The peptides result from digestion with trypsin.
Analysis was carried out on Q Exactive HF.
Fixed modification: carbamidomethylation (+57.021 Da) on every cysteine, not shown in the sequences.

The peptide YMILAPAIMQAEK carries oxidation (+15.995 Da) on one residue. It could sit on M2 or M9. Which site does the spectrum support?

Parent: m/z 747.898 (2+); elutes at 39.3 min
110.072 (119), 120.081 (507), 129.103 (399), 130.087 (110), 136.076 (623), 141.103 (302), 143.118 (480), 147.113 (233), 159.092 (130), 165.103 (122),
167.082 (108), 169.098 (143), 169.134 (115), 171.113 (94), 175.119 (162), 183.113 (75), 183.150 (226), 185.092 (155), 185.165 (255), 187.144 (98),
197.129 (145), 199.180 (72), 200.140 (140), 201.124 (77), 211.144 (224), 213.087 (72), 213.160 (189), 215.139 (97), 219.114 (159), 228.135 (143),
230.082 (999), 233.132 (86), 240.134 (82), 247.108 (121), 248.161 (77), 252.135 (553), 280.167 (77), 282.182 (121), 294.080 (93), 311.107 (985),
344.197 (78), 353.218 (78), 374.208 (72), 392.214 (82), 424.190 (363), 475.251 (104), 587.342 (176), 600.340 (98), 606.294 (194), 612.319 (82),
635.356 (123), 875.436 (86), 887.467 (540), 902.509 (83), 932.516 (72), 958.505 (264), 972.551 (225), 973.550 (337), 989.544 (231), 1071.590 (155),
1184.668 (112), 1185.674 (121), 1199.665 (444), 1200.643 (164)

It sits on M2: YM[+15.9949]ILAPAIMQAEK. ion(s): b2 at 311.107, b3 at 424.190 and y8 at 887.467 | fits: M2 | does not fit: M9.

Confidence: 99%
Ions assigned:
129.103: y1-18
130.087: y1-17
136.076: Y immonium
147.113: y1
240.134: int. APA
247.108: b2-64
282.182: int. LAP
311.107: b2
353.218: int. LAPA
424.190: b3
475.251: y4
606.294: y5
612.319: int. PAIMQA
887.467: y8
958.505: y9
1071.590: y10
1184.668: y11
1185.674: y11 iso1